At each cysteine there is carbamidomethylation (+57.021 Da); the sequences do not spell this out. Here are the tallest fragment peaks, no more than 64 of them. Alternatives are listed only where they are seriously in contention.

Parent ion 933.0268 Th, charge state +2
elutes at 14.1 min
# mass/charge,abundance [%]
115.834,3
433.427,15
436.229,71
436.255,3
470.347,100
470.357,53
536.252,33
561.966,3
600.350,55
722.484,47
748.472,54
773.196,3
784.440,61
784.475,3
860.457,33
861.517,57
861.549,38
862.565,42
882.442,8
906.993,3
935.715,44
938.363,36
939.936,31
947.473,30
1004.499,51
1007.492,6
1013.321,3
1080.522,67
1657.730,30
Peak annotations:
- y7, 860.457
- y8 +S, 947.473
- y9 +G, 1004.499
- y14++, 784.440
- b7, 748.472
- b8 +L, 861.549
Hits: {"IIASILHLGSVEIQSER": "probable"}
Modified residues: none
Formula: C82H141N23O26
Calculated mass: 1864.0418 Da
Error: -1.5 ppm
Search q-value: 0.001
Protein: Unconventional myosin-Vb (Myo5b, P21271)

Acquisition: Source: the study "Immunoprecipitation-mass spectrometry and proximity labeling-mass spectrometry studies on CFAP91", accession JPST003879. Organism of origin: Mus musculus. The protease used was trypsin.